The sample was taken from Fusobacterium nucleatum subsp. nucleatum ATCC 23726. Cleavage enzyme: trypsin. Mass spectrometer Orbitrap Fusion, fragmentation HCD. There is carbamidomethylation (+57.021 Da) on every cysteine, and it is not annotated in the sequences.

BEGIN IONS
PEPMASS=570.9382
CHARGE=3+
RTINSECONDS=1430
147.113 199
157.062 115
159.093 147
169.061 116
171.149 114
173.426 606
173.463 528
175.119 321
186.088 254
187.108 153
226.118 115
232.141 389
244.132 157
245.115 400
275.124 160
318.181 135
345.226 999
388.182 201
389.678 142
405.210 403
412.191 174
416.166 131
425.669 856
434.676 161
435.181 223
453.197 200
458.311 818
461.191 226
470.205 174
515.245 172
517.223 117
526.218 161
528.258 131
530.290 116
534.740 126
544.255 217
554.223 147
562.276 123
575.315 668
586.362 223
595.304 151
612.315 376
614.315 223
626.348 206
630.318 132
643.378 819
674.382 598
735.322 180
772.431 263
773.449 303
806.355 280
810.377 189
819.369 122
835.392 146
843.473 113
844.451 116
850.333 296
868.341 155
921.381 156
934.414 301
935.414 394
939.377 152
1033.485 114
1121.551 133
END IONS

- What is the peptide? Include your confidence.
  1. EWHHYDAEGQILGR, probability 99%

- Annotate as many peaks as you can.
  y3: 345.226
b6-H2O++: 425.669
y4: 458.311
y2: 232.141
y1: 175.119
b6-H2O: 850.333
y7: 772.431
b7-H2O++: 461.191
b3-H2O: 435.181
y5: 586.362
b6++: 434.676
b7-H2O: 921.381
b6: 868.341
b7: 939.377
immonium W: 159.093
b9-H2O++: 554.223
y10: 1121.551
y8: 843.473